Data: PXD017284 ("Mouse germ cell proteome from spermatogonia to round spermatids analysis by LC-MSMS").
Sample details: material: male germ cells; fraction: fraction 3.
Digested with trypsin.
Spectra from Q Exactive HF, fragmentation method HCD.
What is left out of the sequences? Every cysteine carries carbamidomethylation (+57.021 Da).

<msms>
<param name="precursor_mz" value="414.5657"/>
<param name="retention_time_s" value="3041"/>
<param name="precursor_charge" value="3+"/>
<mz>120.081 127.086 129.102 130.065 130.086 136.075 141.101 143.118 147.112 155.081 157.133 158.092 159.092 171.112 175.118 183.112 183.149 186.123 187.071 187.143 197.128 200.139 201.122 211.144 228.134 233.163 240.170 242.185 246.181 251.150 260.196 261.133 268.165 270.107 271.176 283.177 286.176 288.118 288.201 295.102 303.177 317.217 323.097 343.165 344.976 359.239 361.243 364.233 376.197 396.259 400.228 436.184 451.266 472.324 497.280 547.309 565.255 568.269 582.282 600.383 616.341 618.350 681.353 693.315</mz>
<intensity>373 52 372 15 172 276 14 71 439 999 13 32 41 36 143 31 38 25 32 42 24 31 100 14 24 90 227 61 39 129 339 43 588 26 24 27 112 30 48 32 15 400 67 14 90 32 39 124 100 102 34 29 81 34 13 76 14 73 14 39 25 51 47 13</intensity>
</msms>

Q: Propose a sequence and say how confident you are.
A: LHIPYAGETLK
P(correct): 99%

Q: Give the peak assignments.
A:
* 129.102 = y1-H2O
* 130.086 = y1-NH3
* 136.075 = Imm-Y
* 147.112 = y1
* 242.185 = y2-H2O
* 251.150 = b2
* 260.196 = y2
* 270.107 = int(GET-H2O)
* 288.118 = int(GET)
* 361.243 = y3
* 364.233 = b3
* 547.309 = y5
* 618.350 = y6

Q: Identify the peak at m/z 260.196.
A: m/z 260.196 is due to y2, that is, the last 2 residues (LK), charge 1+.

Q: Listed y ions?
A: y1, y2, y3, y5 and y6.

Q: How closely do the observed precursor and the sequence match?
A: The deviation from the calculated m/z of 414.5678 is -5.1 ppm.

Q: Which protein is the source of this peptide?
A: BRISC and BRCA1-A complex member 2 (Babam2, Q8K3W0), residues 58 to 68.